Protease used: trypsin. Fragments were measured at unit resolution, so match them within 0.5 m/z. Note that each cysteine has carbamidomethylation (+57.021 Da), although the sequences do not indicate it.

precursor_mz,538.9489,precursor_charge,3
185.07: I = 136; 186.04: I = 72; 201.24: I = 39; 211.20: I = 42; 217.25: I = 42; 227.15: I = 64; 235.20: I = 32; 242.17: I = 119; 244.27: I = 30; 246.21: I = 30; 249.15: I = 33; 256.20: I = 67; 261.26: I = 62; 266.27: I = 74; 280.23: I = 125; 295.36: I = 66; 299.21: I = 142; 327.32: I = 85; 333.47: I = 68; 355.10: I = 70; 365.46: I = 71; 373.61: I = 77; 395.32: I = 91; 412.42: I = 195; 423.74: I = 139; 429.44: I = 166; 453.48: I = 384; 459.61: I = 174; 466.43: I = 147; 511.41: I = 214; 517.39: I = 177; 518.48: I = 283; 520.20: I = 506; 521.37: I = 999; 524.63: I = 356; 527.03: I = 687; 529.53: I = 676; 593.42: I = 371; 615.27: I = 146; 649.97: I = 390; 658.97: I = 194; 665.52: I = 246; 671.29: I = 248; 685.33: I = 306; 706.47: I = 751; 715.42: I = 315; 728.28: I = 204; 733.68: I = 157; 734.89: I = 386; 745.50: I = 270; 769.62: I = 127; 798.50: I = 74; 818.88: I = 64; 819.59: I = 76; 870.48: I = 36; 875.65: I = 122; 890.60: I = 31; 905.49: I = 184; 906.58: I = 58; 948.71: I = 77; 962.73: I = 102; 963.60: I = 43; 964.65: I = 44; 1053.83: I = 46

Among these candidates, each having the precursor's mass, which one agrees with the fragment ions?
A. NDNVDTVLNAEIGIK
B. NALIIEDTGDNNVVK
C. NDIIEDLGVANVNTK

B
Ion matches (b and y): 4 for A, 12 for B and 3 for C.

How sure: 0.99
Peak identities:
- y2, 246.21
- y4, 459.61
- y7, 745.50
- y7^2, 373.61
- y8^2, 423.74
- y12^2, 658.97
- y13^2, 715.42
- b3, 299.21
- b4, 412.42
- b7, 769.62
- b8, 870.48
- b13^2, 685.33
- b14^2, 734.89
- y3-H2O, 327.32
- b4-NH3, 395.32